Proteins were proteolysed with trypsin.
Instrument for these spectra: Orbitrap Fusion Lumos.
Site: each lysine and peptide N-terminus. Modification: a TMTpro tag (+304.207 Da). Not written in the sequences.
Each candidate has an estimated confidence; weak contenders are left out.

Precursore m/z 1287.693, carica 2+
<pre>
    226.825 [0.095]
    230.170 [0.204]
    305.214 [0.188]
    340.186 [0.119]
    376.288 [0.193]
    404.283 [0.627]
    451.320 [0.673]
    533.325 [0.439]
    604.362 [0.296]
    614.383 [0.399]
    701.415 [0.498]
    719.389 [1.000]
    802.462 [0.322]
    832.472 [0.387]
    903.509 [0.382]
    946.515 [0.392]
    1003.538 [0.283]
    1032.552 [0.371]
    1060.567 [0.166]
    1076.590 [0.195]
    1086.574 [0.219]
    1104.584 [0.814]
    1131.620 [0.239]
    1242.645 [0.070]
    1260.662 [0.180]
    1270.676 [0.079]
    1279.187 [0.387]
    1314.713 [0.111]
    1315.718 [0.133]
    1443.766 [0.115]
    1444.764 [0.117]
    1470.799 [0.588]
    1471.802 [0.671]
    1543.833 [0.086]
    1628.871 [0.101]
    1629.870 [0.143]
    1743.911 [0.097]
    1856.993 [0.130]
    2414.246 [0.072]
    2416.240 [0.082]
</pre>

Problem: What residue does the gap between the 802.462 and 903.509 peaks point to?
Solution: Peak-to-peak difference 101.047; matches threonine (T), residue mass 101.048.

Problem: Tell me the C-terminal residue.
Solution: Residue: lysine (K).

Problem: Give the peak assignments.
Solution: 451.320 is y1 +K, 614.383 is y2 +Y, 701.415 is y3 +S, 802.462 is y4 +T, 903.509 is y5 +T, 1032.552 is y6 +E, 1131.620 is y7 +V, 1260.662 is y8 +E, 1470.799 is y10 +PI, 1628.871 is y12 +GT, 404.283 is b1 +V, 533.325 is b2 +E, 604.362 is b3 +A, 719.389 is b4 +D, 832.472 is b5 +L, 946.515 is b6 +N, 1003.538 is b7 +G, 1104.584 is b8 +T, 1314.713 is b10 +PI, 1443.766 is b11 +E, 1242.645 is y8-H2O, 1086.574 is b8-H2O, 376.288 is a1, 1076.590 is a8, 1279.187 is precursor-NH3(2+), 340.186 is internal-PIE, 305.214 is intact tag, 1315.718 is b10 isotope, 1444.764 is b11 isotope, 1471.802 is y10 isotope, 1629.870 is y12 isotope

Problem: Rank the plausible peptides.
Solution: VEADLNGTPIEVETTSYK - 0.99

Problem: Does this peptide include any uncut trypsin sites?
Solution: Missed cleavages: none.

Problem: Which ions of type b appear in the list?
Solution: b1, b2, b3, b4, b5, b6, b7, b8, b10 and b11.

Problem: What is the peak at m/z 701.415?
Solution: Peak m/z 701.415 -> y3: the last 3 residues (SYK), charge 1+.